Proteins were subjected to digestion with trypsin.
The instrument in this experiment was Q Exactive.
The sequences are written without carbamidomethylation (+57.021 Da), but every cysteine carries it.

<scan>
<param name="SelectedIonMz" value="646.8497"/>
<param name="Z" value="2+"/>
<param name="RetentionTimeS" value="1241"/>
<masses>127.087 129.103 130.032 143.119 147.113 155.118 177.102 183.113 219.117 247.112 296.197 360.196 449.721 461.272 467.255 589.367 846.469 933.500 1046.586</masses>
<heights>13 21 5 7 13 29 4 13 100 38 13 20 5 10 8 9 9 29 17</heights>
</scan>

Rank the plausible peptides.
* M(ox)VLSAADKTNVK | 99%

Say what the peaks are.
219.117 a2+ | 247.112 b2+ | 933.500 y9+ | 129.103 y1-H2O+ | 360.196 b3+ | 1046.586 y10+ | 147.113 y1+ | 183.113 b2-CH4SO+ | 296.197 b3-CH4SO+ | 461.272 y4+ | 589.367 y5+ | 846.469 y8+ | 467.255 y9++